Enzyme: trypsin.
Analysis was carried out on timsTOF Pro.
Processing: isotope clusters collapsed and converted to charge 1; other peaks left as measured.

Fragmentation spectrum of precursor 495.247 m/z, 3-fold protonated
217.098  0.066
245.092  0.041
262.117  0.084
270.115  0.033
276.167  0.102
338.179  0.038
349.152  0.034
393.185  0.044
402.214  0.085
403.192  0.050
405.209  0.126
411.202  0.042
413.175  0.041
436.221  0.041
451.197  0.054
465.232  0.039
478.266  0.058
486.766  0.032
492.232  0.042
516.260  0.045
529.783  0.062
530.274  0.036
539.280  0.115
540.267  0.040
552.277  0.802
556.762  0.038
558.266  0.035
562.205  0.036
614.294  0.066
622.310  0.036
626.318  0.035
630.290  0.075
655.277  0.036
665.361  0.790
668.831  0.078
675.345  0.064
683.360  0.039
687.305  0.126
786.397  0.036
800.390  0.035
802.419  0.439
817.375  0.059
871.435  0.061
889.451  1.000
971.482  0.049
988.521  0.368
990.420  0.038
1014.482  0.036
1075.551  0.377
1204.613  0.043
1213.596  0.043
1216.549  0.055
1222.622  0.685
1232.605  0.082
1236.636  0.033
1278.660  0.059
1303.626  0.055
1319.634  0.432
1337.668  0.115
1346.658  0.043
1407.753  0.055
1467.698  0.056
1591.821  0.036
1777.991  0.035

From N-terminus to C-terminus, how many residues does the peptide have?
It has 12 residues.

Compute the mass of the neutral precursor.
(m/z − 1.00728) × 3 = 1482.719 Da.

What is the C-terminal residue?
R, arginine.

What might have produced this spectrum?
FNFSVSHIFETR 0.99

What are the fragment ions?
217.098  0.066 n/a
245.092  0.041 b2-17
262.117  0.084 b2
270.115  0.033 n/a
276.167  0.102 y2
338.179  0.038 int. SHI
349.152  0.034 int. NFS
393.185  0.044 n/a
402.214  0.085 n/a
403.192  0.050 n/a
405.209  0.126 y3
411.202  0.042 n/a
413.175  0.041 n/a
436.221  0.041 y7-18^2
451.197  0.054 n/a
465.232  0.039 n/a
478.266  0.058 n/a
486.766  0.032 n/a
492.232  0.042 n/a
516.260  0.045 n/a
529.783  0.062 n/a
530.274  0.036 n/a
539.280  0.115 n/a
540.267  0.040 b9^2
552.277  0.802 y4
556.762  0.038 n/a
558.266  0.035 n/a
562.205  0.036 n/a
614.294  0.066 n/a
622.310  0.036 n/a
626.318  0.035 n/a
630.290  0.075 n/a
655.277  0.036 n/a
665.361  0.790 y5
668.831  0.078 y11^2
675.345  0.064 n/a
683.360  0.039 n/a
687.305  0.126 n/a
786.397  0.036 n/a
800.390  0.035 n/a
802.419  0.439 y6
817.375  0.059 n/a
871.435  0.061 y7-18
889.451  1.000 y7
971.482  0.049 n/a
988.521  0.368 y8
990.420  0.038 n/a
1014.482  0.036 n/a
1075.551  0.377 y9
1204.613  0.043 y10-18
1213.596  0.043 n/a
1216.549  0.055 n/a
1222.622  0.685 y10
1232.605  0.082 n/a
1236.636  0.033 n/a
1278.660  0.059 n/a
1303.626  0.055 n/a
1319.634  0.432 y11-17
1337.668  0.115 n/a
1346.658  0.043 n/a
1407.753  0.055 n/a
1467.698  0.056 n/a
1591.821  0.036 n/a
1777.991  0.035 n/a

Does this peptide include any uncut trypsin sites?
None.

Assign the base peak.
Ion: y7. m/z: 889.451. Corresponds to the last 7 residues (SHIFETR), charge 1+.

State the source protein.
Proteasome activator complex subunit 4 (Psme4, Q5SSW2), residues 610 to 621.

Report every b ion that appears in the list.
b2 and b9.